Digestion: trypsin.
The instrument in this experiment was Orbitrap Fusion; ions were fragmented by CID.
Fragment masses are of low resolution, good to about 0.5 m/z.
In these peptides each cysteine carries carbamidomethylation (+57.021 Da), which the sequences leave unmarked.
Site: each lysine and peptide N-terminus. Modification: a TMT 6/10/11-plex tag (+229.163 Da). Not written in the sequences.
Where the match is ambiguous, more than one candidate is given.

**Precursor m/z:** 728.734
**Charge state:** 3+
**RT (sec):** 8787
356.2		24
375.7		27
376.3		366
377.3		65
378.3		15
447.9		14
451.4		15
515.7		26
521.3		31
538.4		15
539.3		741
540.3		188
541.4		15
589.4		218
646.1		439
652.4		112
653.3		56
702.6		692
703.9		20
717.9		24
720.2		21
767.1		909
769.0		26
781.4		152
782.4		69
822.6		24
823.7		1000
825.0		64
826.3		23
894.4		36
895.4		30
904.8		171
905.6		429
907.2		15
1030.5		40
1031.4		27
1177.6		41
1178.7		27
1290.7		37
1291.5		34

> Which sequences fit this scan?
1) TPADTDAEFLIELYK | 0.99

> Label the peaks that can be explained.
b13 2+ (823.7) | b12 2+ (767.1) | y2 (539.3) | b11 2+ (702.6) | b10 2+ (646.1) | y1 (376.3) | b9 2+ (589.4) | y2 iso1 (540.3) | b14 2+ (904.8) | y4 (781.4) | y3 (652.4) | y4 iso1 (782.4) | y1 iso1 (377.3) | y3 iso1 (653.3) | b9 (1177.6) | b8 (1030.5) | b10 (1290.7) | b10 iso1 (1291.5) | y2-H2O (521.3) | b8 iso1 (1031.4) | b9 iso1 (1178.7) | b8 2+ (515.7)

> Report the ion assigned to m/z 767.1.
What appears at m/z 767.1 is b12 2+, namely the first 12 residues (TPADTDAEFLIE), charge 2+.